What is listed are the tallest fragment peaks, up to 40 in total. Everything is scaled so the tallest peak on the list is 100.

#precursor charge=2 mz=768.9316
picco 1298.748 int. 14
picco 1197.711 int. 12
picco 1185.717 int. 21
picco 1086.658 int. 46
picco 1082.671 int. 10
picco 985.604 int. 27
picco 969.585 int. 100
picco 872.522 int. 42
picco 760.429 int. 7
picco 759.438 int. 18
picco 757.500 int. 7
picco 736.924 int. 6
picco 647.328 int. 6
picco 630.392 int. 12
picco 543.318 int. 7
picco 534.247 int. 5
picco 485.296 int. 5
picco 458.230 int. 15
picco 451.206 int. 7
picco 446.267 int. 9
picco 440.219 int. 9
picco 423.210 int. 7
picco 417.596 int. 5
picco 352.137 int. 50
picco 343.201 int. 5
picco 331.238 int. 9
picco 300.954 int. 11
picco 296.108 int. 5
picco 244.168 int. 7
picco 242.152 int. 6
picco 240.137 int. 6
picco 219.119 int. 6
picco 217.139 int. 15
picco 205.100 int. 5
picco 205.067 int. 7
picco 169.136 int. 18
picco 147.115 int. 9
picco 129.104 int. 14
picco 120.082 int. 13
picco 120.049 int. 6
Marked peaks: [(352.137, "b3"), (1086.658, "y10"), (872.522, "y8"), (985.604, "y9"), (1185.717, "y11"), (759.438, "y7"), (129.104, "y1-H2O"), (120.082, "imm. F"), (630.392, "y6"), (446.267, "y4"), (331.238, "y3"), (147.115, "y1"), (451.206, "b4"), (423.210, "a4"), (205.067, "internal GM[Oxidation]"), (647.328, "b6-H2O"), (205.100, "b2"), (534.247, "b5-H2O")]
Leading candidate: FGM[Oxidation]VTILEALDALK
Reliability: very strong
Alternative assignments: none in contention
Mods: oxidation on M3
Molecular formula: C70H117N15O21S
Theoretical neutral mass: 1535.8269 Da
Precursor mass error: +14.1 ppm
Share of listed intensity explained: 52%
Bond coverage: 10 of 13
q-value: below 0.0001
Precursor neutral mass: 1535.849 Da

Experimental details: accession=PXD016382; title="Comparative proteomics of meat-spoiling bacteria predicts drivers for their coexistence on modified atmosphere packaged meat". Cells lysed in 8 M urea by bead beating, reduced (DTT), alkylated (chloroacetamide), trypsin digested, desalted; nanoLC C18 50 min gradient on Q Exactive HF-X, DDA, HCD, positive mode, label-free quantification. Recorded for this sample: material: bacterial cells; medium: meat simulation medium; time: exponential growth phase. Cleaved with trypsin. The peptide ions were fragmented by HCD; the mass spectrometer was Q Exactive HF-X.